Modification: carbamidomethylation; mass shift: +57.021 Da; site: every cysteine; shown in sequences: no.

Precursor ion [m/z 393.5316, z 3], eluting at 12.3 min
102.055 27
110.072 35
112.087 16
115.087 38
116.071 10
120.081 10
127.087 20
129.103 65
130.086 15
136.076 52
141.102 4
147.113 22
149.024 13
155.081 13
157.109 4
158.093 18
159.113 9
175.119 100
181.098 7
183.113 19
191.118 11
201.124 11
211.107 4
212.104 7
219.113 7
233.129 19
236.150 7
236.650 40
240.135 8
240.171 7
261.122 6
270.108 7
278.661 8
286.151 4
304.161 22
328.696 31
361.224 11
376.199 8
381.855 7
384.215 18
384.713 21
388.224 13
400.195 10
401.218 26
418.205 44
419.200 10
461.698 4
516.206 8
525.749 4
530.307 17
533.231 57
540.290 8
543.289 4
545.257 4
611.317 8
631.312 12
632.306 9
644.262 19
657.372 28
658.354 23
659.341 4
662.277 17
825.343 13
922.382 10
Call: KKPYEDNER (99%)
Molecular formula: C50H79N15O18; Calculated monoisotopic mass: 1177.5728 Da; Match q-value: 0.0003
Annotation:
mz,ion
175.119,y1
129.103,b2++
533.231,y4
136.076,Y immonium
418.205,y3
102.055,E immonium
304.161,y2
644.262,y5-H2O
233.129,internal PY-CO
158.093,y1-NH3
662.277,y5
112.087,R-NH3 immonium
825.343,y6
922.382,y7
400.195,y3-H2O
516.206,y4-NH3
240.171,b2-NH3
261.122,internal PY
286.151,y2-H2O
461.698,y7++
157.109,y1-H2O
525.749,y8++

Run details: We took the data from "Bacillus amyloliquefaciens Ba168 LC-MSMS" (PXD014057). The sample was obtained from Bacillus amyloliquefaciens. Culture supernatant proteins precipitated with ammonium sulfate, FASP digestion with trypsin, C18 desalting; nanoLC-MS/MS on C18 (60 min gradient) with Q Exactive, positive mode, data-dependent top10 HCD. Sample details: strain: Ba168 (CGMCC 6462); material: culture supernatant proteins; medium: inorganic nitrogen medium (glucose, ammonium sulfate); time: 72 h; extract: ammonium sulfate precipitate, tryptic digest. The protease used was trypsin. Acquisition instrument: Q Exactive.